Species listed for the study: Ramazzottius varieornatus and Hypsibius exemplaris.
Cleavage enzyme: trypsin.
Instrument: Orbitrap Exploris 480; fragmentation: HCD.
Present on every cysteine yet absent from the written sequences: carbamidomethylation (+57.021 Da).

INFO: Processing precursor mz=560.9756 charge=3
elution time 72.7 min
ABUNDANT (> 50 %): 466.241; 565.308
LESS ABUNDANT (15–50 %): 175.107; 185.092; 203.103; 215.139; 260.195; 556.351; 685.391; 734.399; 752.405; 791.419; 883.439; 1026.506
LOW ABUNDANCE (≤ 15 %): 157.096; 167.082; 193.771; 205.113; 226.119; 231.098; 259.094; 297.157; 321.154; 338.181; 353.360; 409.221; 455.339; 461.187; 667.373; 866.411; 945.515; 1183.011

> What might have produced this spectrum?
VNGRPLDMIEPQALK
ID confidence: confident, 99%
Other candidates: none

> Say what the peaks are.
260.20 = y2, 667.37 = y6-H2O, 685.39 = y6, 734.40 = y13(2+), 752.41 = b7, 791.42 = y14(2+), 866.41 = b8-NH3, 883.44 = b8

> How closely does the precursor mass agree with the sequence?
The m/z should be 560.9749 in theory, so the error is +1.2 ppm.